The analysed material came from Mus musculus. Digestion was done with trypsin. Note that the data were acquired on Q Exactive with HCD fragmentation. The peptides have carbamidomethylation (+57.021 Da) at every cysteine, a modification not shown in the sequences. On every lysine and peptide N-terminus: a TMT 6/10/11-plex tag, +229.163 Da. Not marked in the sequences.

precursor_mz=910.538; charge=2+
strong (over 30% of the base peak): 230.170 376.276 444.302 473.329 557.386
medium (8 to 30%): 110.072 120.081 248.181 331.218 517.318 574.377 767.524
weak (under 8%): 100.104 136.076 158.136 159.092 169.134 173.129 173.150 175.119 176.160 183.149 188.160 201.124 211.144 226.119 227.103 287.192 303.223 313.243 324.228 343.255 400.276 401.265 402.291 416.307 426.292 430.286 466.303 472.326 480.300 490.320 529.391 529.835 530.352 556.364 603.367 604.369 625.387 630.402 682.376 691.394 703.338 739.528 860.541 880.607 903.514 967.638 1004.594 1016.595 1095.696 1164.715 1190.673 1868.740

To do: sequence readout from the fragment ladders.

Precursor neutral mass is 1819.061 Da (m/z 910.538, charge state 2+).

Reading from the C-terminal end, the y series starts at water plus a proton (19.018):
y1 376.276: +357.258 = K(+229.16)
y2 490.320: +114.044 = N
y4 691.394: +201.074 = possibly N + S
y? 1004.594: +313.200 = an unread stretch
y? 1190.673: +186.079 = W
Subtract the last y ion from the whole peptide (MH+): 629.40 = an unread stretch

Starting from a proton (1.007), the b series reads from the N-terminus:
b1 331.218: +330.211 = T with the terminal +229.16
b2 430.286: +99.068 = V
b3 517.318: +87.032 = S
b4 630.402: +113.084 = L/I
b6 903.514: +273.112 = possibly C(+57.02) + L/I, or S + W
b7 1016.595: +113.081 = L/I

Joining the ladders at b 903.514 and y 1004.594: 87.03 = S
Joining the ladders at b 1016.595 and y 691.394: 113.09 = L/I

Together the steps give TVSLWSLL<201.074>NK, with each open stretch written as its mass. Leu and Ile weigh the same, so both are written L.

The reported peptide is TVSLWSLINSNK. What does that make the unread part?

201.074: NS, 201.075 by calculation
Total: 1819.061 Da calculated, 1819.061 Da from the precursor.

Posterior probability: 0.99
Annotated peaks: 159.092 immonium W | 230.170 intact tag | 303.223 a1+ | 331.218 b1+ | 376.276 y1+ | 402.291 a2+ | 430.286 b2+ | 490.320 y2+ | 517.318 b3+ | 630.402 b4+ | 691.394 y4+ | 903.514 b6+ | 1004.594 y7+ | 1016.595 b7+ | 1190.673 y8+